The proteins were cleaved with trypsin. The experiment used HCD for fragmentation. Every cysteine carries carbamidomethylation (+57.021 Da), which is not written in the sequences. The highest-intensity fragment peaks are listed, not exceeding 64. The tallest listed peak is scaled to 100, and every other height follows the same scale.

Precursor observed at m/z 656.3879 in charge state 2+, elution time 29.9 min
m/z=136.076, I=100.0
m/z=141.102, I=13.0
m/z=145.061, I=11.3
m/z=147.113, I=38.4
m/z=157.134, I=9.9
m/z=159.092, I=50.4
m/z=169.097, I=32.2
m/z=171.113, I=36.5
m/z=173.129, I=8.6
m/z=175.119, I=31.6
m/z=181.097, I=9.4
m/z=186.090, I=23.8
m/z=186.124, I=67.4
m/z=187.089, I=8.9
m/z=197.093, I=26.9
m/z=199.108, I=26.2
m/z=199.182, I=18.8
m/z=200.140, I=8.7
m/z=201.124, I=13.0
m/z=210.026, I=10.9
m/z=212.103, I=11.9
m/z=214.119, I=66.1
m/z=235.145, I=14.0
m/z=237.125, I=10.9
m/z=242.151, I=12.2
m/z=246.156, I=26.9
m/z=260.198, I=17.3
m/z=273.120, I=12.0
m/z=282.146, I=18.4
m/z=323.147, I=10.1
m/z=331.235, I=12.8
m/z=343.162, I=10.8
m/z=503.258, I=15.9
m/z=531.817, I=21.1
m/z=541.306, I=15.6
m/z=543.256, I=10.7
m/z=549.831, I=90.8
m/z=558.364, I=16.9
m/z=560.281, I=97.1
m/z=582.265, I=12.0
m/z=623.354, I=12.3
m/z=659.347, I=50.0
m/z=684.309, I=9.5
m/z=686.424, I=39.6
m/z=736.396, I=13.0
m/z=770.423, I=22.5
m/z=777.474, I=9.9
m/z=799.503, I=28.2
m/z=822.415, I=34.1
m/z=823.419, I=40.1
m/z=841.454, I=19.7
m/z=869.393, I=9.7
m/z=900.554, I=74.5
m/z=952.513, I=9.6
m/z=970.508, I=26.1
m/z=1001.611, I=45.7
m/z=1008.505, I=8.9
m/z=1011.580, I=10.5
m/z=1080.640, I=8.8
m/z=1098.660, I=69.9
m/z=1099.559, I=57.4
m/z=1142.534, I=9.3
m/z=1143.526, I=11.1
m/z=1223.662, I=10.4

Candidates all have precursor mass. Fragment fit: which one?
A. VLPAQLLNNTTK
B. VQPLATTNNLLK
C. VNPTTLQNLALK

C
Tally of matched b and y ions: 1 for A, 2 for B and 11 for C.

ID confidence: 99%
Peak labels: 147.113 [y1], 260.198 [y2], 331.235 [y3], 558.364 [y5], 686.424 [y6], 799.503 [y7], 900.554 [y8], 1001.611 [y9], 1098.660 [y10], 549.831 [y10++], 214.119 [b2], 1080.640 [y10-H2O], 197.093 [b2-NH3], 736.396 [b7-H2O], 186.124 [a2]
Probable second peptide in the scan: NAHSATTWSGQYVGGAEAR, 3+, precursor 654.98. Ions: 175.119 [y1], 186.090 [b2], 246.156 [y2], 323.147 [b3], 503.258 [y5], 560.281 [y6], 582.265 [b6], 659.347 [y7], 822.415 [y8], 869.393 [b8]